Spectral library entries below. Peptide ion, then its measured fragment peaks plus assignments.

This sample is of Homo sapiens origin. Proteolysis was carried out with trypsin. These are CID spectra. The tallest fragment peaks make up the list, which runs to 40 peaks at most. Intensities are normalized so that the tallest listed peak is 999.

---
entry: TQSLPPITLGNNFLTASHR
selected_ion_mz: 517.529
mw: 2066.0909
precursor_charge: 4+
ions:
  97.065: 268
  109.064: 551
  120.082: 431  # immonium F
  123.081: 470
  135.081: 271
  149.044: 647
  153.052: 365
  169.085: 333
  175.115: 541  # y1
  187.143: 768
  195.089: 297
  221.086: 343
  230.114: 384  # b2
  251.124: 296
  263.111: 368
  281.049: 652
  293.125: 282
  299.065: 583
  308.186: 363
  317.141: 526  # b3
  391.227: 327
  399.205: 493  # y3
  409.238: 298
  412.217: 474  # b4-H2O
  430.226: 556  # b4
  437.181: 393
  447.185: 313
  455.199: 307
  465.193: 709
  470.251: 338  # y4
  481.201: 287
  483.199: 881
  499.189: 572
  501.202: 999
  527.281: 870  # b5
  553.288: 311  # y5-H2O
  571.294: 654  # y5
  624.330: 406  # b6
  666.368: 527  # y6-H2O
  684.374: 401  # y6
How sure: 99%